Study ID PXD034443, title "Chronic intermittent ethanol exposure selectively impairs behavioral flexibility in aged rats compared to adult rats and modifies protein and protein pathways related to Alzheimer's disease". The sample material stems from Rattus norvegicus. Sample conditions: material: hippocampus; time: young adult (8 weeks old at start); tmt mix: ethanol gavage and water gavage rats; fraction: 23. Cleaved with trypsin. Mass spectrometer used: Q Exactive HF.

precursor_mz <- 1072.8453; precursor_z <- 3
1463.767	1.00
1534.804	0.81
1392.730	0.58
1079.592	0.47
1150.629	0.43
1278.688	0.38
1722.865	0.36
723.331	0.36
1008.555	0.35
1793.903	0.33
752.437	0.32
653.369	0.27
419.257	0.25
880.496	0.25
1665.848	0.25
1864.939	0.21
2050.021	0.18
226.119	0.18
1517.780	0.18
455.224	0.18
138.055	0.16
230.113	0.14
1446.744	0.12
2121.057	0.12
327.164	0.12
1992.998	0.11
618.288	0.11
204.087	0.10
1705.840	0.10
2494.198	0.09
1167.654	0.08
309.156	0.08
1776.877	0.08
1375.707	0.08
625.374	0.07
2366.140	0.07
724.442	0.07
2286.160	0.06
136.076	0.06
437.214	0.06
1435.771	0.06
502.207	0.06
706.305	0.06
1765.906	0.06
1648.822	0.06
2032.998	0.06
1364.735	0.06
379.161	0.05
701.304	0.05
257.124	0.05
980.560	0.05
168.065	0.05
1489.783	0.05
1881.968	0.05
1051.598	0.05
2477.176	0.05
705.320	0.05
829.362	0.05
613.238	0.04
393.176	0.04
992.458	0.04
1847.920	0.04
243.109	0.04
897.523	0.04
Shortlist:
- [+304.2071]-NPHVQQAAQNAAMGAAQGAMNQPQTQYS: firm
Elemental formula: C127[13C]7H211N41[15N]2O45S2
Calculated mass: 3215.5161 Da
Error: -0.6 ppm
Protein: Secretory carrier-associated membrane protein 5 (Scamp5, Q9JKE3)
Position in protein: 197-224
Measured neutral mass: 3215.514 Da
Cleavage: one end was not made by the enzyme
Ion assignments:
1463.767	1.00 b(11)
1534.804	0.81 b(12)
1392.730	0.58 b(10)
1079.592	0.47 b(7)
1150.629	0.43 b(8)
1278.688	0.38 b(9)
1722.865	0.36 b(14)
723.331	0.36 y(6)
1008.555	0.35 b(6)
1793.903	0.33 b(15)
752.437	0.32 b(4)
653.369	0.27 b(3)
419.257	0.25 b(1)
880.496	0.25 b(5)
1665.848	0.25 b(13)
1864.939	0.21 b(16)
2050.021	0.18 b(18)
226.119	0.18 internal QP
1517.780	0.18 b(12)-NH3
455.224	0.18 internal QPQT
138.055	0.16 unknown
230.113	0.14 internal QT
1446.744	0.12 b(11)-NH3
2121.057	0.12 b(19)
327.164	0.12 internal PQT
1992.998	0.11 b(17)
618.288	0.11 internal PQTQY
204.087	0.10 unknown
1705.840	0.10 b(14)-NH3
2494.198	0.09 b(22)
1167.654	0.08 unknown
309.156	0.08 internal PQT-H2O
1776.877	0.08 b(15)-NH3
1375.707	0.08 b(10)-NH3
625.374	0.07 a(3)
2366.140	0.07 b(21)
724.442	0.07 a(4)
2286.160	0.06 unknown
136.076	0.06 immonium Y
437.214	0.06 unknown
1435.771	0.06 a(11)
502.207	0.06 unknown
706.305	0.06 y(6)-NH3
1765.906	0.06 a(15)
1648.822	0.06 b(13)-NH3
2032.998	0.06 b(18)-NH3
1364.735	0.06 a(10)
379.161	0.05 y(3)-H2O
701.304	0.05 unknown
257.124	0.05 internal QQ
980.560	0.05 a(6)
168.065	0.05 unknown
1489.783	0.05 unknown
1881.968	0.05 unknown
1051.598	0.05 a(7)
2477.176	0.05 b(22)-NH3
705.320	0.05 y(6)-H2O
829.362	0.05 unknown
613.238	0.04 unknown
393.176	0.04 internal TQY
992.458	0.04 unknown
1847.920	0.04 b(16)-NH3
243.109	0.04 internal QN
897.523	0.04 unknown